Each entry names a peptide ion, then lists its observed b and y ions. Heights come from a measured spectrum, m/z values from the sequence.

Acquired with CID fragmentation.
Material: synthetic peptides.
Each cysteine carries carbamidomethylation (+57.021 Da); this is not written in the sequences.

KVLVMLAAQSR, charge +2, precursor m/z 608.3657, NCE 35
175.119[0.050] <y1>,228.171[0.070] <b2>,262.151[0.070] <y2>,286.185[0.010] <b5 2+>,323.188[0.070] <y6 2+>,
341.255[0.080] <b3>,342.727[0.010] <b6 2+>,388.708[0.010] <y7 2+>,390.210[0.150] <y3>,413.765[0.030] <b8 2+>,
438.242[0.030] <y8 2+>,440.323[0.230] <b4>,461.247[0.380] <y4>,477.794[0.010] <b9 2+>,494.784[0.040] <y9 2+>,
521.310[0.020] <b10 2+>,532.284[0.540] <y5>,544.318[0.060] <y10 2+>,571.364[0.260] <b5>,645.368[0.460] <y6>,
684.448[0.280] <b6>,755.485[0.260] <b7>,776.408[1.000] <y7>,826.522[0.130] <b8>,875.477[0.560] <y8>,
954.581[0.110] <b9>,988.561[0.930] <y9>,1041.613[0.060] <b10>,1087.629[0.450] <y10>

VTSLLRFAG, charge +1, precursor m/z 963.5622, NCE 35
401.239[0.070] <b4>,450.246[0.110] <y4>,514.324[0.170] <b5>,563.330[0.140] <y5>,670.425[1.000] <b6>,
676.414[0.150] <y6>,763.446[0.210] <y7>,817.493[0.230] <b7>,864.494[0.190] <y8>,888.530[0.650] <b8>

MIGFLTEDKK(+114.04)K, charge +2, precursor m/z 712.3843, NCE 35
245.132[0.080] <b2>,302.153[0.110] <b3>,389.251[0.150] <y2>,431.735[0.040] <y6 2+>,449.222[0.120] <b4>,
488.277[0.080] <y7 2+>,517.346[0.300] <y3>,518.263[0.050] <b9 2+>,562.306[0.210] <b5>,590.322[1.000] <y9 2+>,
632.373[0.180] <y4>,639.332[0.050] <b10 2+>,646.864[0.190] <y10 2+>,663.353[0.050] <b6>,761.415[0.180] <y5>,
792.396[0.030] <b7>,862.463[0.570] <y6>,907.423[0.120] <b8>,975.547[0.410] <y7>,1035.518[0.030] <b9>,
1122.615[0.040] <y8>,1179.637[0.280] <y9>,1277.656[0.080] <b10>,1292.721[0.010] <y10>

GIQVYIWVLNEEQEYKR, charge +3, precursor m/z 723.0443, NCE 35
299.171[0.170] <b3>,398.240[0.090] <b4>,548.257[0.070] <y8 2+>,561.303[0.070] <b5>,604.799[0.070] <y9 2+>,
654.333[0.110] <y10 2+>,674.387[0.090] <b6>,747.373[0.330] <y11 2+>,803.915[0.310] <y12 2+>,860.466[0.020] <b7>,
885.446[0.840] <y13 2+>,934.981[0.890] <y14 2+>,999.010[1.000] <y15 2+>,1072.619[0.020] <b9>

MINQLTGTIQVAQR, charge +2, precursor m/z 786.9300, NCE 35
245.132[0.020] <b2>,303.178[0.100] <y2>,359.175[0.030] <b3>,374.215[0.420] <y3>,473.283[0.240] <y4>,
487.233[0.150] <b4>,600.317[0.350] <b5>,601.342[0.570] <y5>,664.868[0.250] <y12 2+>,701.365[0.200] <b6>,
714.426[0.230] <y6>,721.410[0.040] <y13 2+>,758.387[0.080] <b7>,815.473[0.160] <y7>,859.434[0.090] <b8>,
872.495[0.700] <y8>,972.518[0.150] <b9>,973.543[1.000] <y9>,1086.627[0.230] <y10>,1100.577[0.130] <b10>,
1199.645[0.380] <b11>,1214.685[0.070] <y11>,1270.682[0.110] <b12>,1328.728[0.050] <y12>,1398.741[0.090] <b13>

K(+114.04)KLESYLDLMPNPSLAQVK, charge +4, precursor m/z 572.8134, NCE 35
246.181[0.010] <y2>,326.187[0.030] <b7 3+>,371.727[0.310] <y7 2+>,374.240[0.020] <y3>,402.224[0.010] <b9 3+>,
428.748[0.010] <y8 2+>,432.235[0.050] <b6 2+>,445.277[0.080] <y4>,445.904[0.030] <b10 3+>,477.274[1.000] <y9 2+>,
484.324[0.010] <b3>,488.777[0.280] <b7 2+>,516.269[0.100] <b12 3+>,542.795[0.040] <y10 2+>,546.290[0.090] <b8 2+>,
548.620[0.030] <b13 3+>,558.361[0.160] <y5>,599.337[0.010] <y11 2+>,602.832[0.250] <b9 2+>,613.367[0.020] <b4>,
615.326[0.020] <b15 3+>,639.005[0.040] <b16 3+>,645.393[0.060] <y6>,656.850[0.030] <y12 2+>,668.352[0.650] <b10 2+>,
682.703[0.030] <y18 3+>,700.399[0.020] <b5>,713.392[0.030] <y13 2+>,714.714[0.030] <b18 3+>,716.879[0.020] <b11 2+>,
742.446[0.210] <y7>,773.900[0.330] <b12 2+>,794.924[0.010] <y14 2+>,856.489[0.030] <y8>,863.462[0.040] <b6>,
865.943[0.010] <b14 2+>,902.961[0.010] <y16 2+>,953.541[0.040] <y9>,976.546[0.020] <b7>,1335.698[0.010] <b10>

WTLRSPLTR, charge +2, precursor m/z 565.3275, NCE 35
175.119[0.103] <y1>,243.655[0.031] <y4 2+>,276.167[0.021] <y2>,288.134[0.031] <b2>,365.222[0.010] <y6 2+>,
371.206[0.021] <b6 2+>,389.251[0.010] <y3>,401.218[0.021] <b3>,421.764[0.062] <y7 2+>,472.288[0.052] <y8 2+>,
478.272[0.031] <b8 2+>,486.303[0.124] <y4>,557.319[1.000] <b4>,573.336[0.144] <y5>,644.352[0.052] <b5>,
729.437[0.010] <y6>,741.404[0.010] <b6>,842.521[0.010] <y7>,854.488[0.103] <b7>,955.536[0.165] <b8>

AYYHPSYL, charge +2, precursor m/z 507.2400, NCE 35
235.108[0.210] <b2>,295.165[0.140] <y2>,316.645[0.020] <b5 2+>,360.161[0.020] <b6 2+>,382.197[0.010] <y3>,
398.171[0.030] <b3>,441.693[0.700] <b7 2+>,471.721[0.070] <y7 2+>,479.250[0.700] <y4>,535.230[0.310] <b4>,
616.309[0.080] <y5>,632.283[0.020] <b5>,719.315[0.150] <b6>,779.372[1.000] <y6>,882.378[0.670] <b7>,
942.436[0.030] <y7>

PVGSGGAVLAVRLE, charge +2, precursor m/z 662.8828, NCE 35
197.128[0.050] <b2>,254.150[0.070] <b3>,261.145[0.040] <y2>,341.182[0.070] <b4>,398.203[0.040] <b5>,
400.255[0.040] <y7 2+>,417.246[0.480] <y3>,455.225[0.050] <b6>,492.795[0.020] <y10 2+>,516.314[0.390] <y4>,
526.262[0.150] <b7>,532.814[0.360] <b12 2+>,536.311[0.020] <y11 2+>,564.822[0.030] <y12 2+>,587.351[0.700] <y5>,
589.356[0.550] <b13 2+>,614.356[0.120] <y13 2+>,625.330[0.320] <b8>,700.435[0.810] <y6>,738.414[0.310] <b9>,
799.504[0.490] <y7>,809.452[0.230] <b10>,870.541[0.180] <y8>,908.520[0.270] <b11>,927.562[0.260] <y9>,
984.584[0.370] <y10>,1064.621[0.070] <b12>,1071.616[0.150] <y11>,1128.637[1.000] <y12>,1177.705[0.030] <b13>,
1227.706[0.040] <y13>

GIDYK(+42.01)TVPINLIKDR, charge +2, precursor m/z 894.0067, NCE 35
418.241[0.030] <y3>,449.203[0.050] <b4>,531.325[0.030] <y4>,619.309[0.030] <b5>,644.409[0.020] <y5>,
669.909[0.060] <y11 2+>,720.356[0.030] <b6>,751.440[0.210] <y12 2+>,758.452[0.060] <y6>,808.954[0.100] <y13 2+>,
819.425[0.060] <b7>,865.496[0.040] <y14 2+>,871.536[0.050] <y7>,968.589[1.000] <y8>,1067.657[0.170] <y9>,
1168.705[0.330] <y10>,1338.810[0.060] <y11>,1612.895[0.050] <b14>

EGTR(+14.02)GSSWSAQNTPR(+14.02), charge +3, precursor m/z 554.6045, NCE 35
187.071[0.010] <b2>,189.135[0.050] <y1>,229.622[0.030] <b4 2+>,251.143[0.010] <y4 2+>,286.187[0.300] <y2>,
315.172[0.190] <y5 2+>,345.164[0.020] <b7 2+>,350.690[0.150] <y6 2+>,387.235[0.360] <y3>,394.206[0.200] <y7 2+>,
438.204[0.130] <b8 2+>,458.236[0.070] <b4>,481.720[0.300] <b9 2+>,487.246[0.100] <y8 2+>,501.278[0.960] <y4>,
515.257[0.040] <b5>,517.239[0.490] <b10 2+>,530.762[0.070] <y9 2+>,581.268[0.750] <b11 2+>,602.289[0.040] <b6>,
629.337[1.000] <y5>,638.289[0.390] <b12 2+>,688.813[0.260] <b13 2+>,689.321[0.190] <b7>,700.374[0.350] <y6>,
737.339[0.030] <b14 2+>,738.371[0.020] <y13 2+>,766.882[0.010] <y14 2+>,787.406[0.230] <y7>,875.401[0.220] <b8>,
962.433[0.190] <b9>,973.485[0.020] <y8>,1033.470[0.160] <b10>,1161.528[0.010] <b11>

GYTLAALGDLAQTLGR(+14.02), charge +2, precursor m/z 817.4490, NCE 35
246.156[0.110] <y2>,359.240[0.070] <y3>,435.224[0.010] <b4>,460.288[0.300] <y4>,472.762[0.020] <y9 2+>,
506.261[0.060] <b5>,577.298[0.130] <b6>,588.346[0.380] <y5>,600.341[0.020] <y12 2+>,656.883[0.030] <y13 2+>,
659.383[0.300] <y6>,690.382[0.420] <b7>,707.407[0.070] <y14 2+>,747.404[0.170] <b8>,772.468[0.170] <y7>,
788.938[0.030] <y15 2+>,862.430[0.070] <b9>,887.495[0.270] <y8>,944.516[1.000] <y9>,975.515[0.230] <b10>,
1046.552[0.280] <b11>,1057.600[0.310] <y10>,1128.637[0.170] <y11>,1174.610[0.230] <b12>,1199.674[0.090] <y12>,
1275.658[0.080] <b13>,1312.758[0.010] <y13>,1388.742[0.200] <b14>,1445.763[0.100] <b15>